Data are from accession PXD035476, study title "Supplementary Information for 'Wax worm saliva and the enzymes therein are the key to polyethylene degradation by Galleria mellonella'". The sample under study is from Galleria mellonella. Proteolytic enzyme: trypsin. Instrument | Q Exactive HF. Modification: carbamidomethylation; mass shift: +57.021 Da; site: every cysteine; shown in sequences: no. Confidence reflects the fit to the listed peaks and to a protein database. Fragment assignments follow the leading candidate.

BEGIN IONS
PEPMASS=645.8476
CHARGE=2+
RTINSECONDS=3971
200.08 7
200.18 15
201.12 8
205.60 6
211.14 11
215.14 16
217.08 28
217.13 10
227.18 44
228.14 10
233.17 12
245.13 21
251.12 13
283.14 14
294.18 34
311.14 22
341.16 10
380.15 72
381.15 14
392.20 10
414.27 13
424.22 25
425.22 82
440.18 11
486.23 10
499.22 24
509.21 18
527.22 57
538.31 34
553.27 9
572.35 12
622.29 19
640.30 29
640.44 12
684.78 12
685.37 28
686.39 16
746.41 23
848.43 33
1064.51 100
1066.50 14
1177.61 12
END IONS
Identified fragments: 294.18 is y2 +FK; 425.22 is y3 +M; 538.31 is y4 +I; 685.37 is y5 +F; 848.43 is y6 +Y; 1064.51 is y8 +SE; 1177.61 is y9 +I; 227.18 is b2 +LI; 380.15 is int SEY; 392.20 is int FIM; 424.22 is int YFI; 440.18 is int EYF; 527.22 is int SEYF; 553.27 is int EYFI
Putative peptide: LISEYFIMFK - near certain, 99%
Theoretical neutral mass: 1289.6730 Da | Error: +5.9 ppm | Bond coverage: 7 of 9 | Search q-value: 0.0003 | Source protein: Basic juvenile hormone-suppressible protein 1 (LOC113509921, A0A6J1WF64) | Location: 440-449 | Species: Galleria mellonella | Order not shown by the fragments: S3-E4, F9-K10